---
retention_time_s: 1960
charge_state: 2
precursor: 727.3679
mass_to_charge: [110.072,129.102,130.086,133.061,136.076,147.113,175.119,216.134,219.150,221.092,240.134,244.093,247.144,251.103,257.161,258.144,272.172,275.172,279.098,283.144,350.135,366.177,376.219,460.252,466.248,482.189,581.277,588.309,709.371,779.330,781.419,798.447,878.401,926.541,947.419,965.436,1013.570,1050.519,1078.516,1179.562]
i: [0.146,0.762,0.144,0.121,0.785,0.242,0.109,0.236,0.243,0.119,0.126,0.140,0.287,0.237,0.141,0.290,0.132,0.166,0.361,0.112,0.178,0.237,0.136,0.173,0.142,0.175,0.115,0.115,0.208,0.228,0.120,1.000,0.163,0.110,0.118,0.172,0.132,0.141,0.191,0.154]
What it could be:
  NRESYEVSLTQK (98%)
Elemental formula: C61H100N18O23
Calculated monoisotopic mass: 1452.7209 Da
Explained intensity: 44%
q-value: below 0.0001
Protein: OCIA domain-containing protein 1 (OCIAD1, Q9NX40)
Residues: 206-217
Organism: Homo sapiens
Residues whose order the peaks leave open: N1-E6
Explained peaks: 147.113 [y(1)] | 275.172 [y(2)] | 376.219 [y(3)] | 779.330 [b(6)] | 878.401 [b(7)] | 965.436 [b(8)] | 1078.516 [b(9)] | 1179.562 [b(10)] | 129.102 [y(1)-H2O] | 130.086 [y(1)-NH3] | 257.161 [y(2)-H2O] | 258.144 [y(2)-NH3] | 947.419 [b(8)-H2O] | 581.277 [b(10)-H2O++] | 1050.519 [a(9)] | 136.076 [imm Y]

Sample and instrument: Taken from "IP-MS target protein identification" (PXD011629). Monoclonal antibodies were used to immunoprecipitate their target proteins from cell culture extracts, maize or zebrafish tissue lysates. The specific bands, identified by comparison with a negative antibody control on SDS-PAGE and Western blot, were excised and analysed by LC-MS/MS to identify the antigen. The protease here was trypsin. Fragmentation mode: HCD.